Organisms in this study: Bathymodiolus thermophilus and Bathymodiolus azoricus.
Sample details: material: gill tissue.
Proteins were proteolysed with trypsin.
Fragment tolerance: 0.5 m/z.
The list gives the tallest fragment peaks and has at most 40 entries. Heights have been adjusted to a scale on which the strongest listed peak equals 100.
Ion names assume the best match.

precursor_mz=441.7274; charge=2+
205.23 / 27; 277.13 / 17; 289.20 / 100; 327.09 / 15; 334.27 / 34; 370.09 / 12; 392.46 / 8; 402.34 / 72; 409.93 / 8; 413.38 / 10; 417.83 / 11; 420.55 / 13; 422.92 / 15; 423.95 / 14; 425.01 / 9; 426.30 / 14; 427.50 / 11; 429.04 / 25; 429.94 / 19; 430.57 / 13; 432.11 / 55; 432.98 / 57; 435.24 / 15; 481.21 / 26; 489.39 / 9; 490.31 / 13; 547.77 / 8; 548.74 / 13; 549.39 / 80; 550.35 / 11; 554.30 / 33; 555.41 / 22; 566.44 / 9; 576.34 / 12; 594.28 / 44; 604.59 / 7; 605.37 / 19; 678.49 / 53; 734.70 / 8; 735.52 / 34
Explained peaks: 289.20 -> y3, 549.39 -> y5, 402.34 -> y4, 432.98 -> parent-H2O++, 678.49 -> y6, 594.28 -> b5, 334.27 -> b3, 735.52 -> y7, 205.23 -> b2, 481.21 -> b4, 576.34 -> b5-H2O, 550.35 -> y5 isotope
Peptide: FGEFLGGR [99%]
Chemical formula: C41H59N11O11
Explained intensity: 56%
Cleavages seen: 5 of 7
Order not fixed by the main ion series: G6-R8